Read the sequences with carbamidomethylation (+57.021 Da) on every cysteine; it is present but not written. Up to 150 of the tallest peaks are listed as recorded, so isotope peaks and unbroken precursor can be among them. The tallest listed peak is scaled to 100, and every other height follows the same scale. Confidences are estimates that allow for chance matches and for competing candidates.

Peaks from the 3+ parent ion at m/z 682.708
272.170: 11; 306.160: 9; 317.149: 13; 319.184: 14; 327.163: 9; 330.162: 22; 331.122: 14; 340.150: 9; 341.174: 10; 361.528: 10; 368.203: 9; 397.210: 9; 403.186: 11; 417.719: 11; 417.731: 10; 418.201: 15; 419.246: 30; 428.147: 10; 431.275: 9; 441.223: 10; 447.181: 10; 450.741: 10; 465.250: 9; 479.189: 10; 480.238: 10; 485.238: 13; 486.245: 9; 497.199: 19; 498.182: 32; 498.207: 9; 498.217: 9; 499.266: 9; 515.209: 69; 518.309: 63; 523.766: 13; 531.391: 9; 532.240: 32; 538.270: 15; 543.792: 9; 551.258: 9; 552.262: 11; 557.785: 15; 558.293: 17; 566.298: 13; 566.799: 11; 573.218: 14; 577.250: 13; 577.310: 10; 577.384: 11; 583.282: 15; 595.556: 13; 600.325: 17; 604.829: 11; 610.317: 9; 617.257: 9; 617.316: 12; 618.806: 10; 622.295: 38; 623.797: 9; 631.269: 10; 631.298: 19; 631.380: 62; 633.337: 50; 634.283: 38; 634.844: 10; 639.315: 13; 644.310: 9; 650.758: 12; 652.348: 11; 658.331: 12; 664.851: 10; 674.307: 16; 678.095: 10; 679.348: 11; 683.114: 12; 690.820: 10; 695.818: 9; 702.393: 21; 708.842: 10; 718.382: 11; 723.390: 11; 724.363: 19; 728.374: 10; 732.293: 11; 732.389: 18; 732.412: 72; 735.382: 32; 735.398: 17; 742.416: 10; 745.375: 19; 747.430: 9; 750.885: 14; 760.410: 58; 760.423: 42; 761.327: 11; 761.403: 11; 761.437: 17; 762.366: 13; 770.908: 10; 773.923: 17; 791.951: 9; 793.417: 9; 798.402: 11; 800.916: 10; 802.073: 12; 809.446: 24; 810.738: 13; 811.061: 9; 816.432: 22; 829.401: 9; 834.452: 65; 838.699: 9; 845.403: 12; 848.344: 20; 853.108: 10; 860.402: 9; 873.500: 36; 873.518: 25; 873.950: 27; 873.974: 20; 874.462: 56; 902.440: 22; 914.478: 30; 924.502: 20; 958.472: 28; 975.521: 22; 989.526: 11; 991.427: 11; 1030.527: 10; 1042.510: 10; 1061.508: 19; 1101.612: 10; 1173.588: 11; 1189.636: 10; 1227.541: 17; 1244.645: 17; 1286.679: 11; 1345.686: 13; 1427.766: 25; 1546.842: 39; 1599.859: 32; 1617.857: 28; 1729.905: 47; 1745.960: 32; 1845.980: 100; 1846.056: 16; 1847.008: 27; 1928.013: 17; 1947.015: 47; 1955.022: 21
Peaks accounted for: y6 631.380; y7 +E 760.423; y8 +L 873.500; y10 +DI 1101.612; y13^2 +EKS 723.390; y14 +T 1546.842; y14^2 773.923; y15 +A 1617.857; y15^2 809.446; y16^2 +E 873.950; y17 +V 1845.980; y18 +T 1947.015; b11 1173.588; b12 +L 1286.679; y7-18 742.416; y13-18 1427.766; y15-18 1599.859; y15-17^2 800.916; y16-17 1729.905; y17-18^2 914.478; b10-18 1042.510; b12-18^2 634.844; int. TVE 330.162
Candidate peptides:
#1 VTVEATEKSDILESLLNGK, very high
Theoretical neutral mass: 2045.0892 Da
Share of listed intensity explained: 24%
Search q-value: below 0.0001
Precursor neutral mass: 2045.102 Da
Order not shown by the fragments: E7-S9, D10-I11, S14-K19

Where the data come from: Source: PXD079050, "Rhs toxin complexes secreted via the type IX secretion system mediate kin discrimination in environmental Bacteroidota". Material from Chryseobacterium nematophagum was analysed. Experimental condition: material: culture supernatant (secreted proteins); time: overnight culture; extract: TCA precipitation. Protease: trypsin. Acquired on timsTOF HT.